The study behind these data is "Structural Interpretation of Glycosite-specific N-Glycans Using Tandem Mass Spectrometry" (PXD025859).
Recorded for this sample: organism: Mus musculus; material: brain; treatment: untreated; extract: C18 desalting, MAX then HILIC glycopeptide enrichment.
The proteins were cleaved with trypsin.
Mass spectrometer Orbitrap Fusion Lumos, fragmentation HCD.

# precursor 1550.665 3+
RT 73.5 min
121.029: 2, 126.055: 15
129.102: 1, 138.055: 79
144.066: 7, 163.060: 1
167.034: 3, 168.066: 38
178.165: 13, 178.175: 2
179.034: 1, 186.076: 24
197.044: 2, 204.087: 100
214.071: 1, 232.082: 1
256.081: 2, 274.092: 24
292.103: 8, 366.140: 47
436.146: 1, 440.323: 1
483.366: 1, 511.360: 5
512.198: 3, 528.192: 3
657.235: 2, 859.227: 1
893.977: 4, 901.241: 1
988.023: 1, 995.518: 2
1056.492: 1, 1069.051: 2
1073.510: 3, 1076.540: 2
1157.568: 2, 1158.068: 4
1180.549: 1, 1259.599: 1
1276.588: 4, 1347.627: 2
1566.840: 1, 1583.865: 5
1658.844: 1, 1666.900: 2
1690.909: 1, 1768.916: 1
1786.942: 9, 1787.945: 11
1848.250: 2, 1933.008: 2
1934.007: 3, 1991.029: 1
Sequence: not identified
Measured neutral mass: 4648.973 Da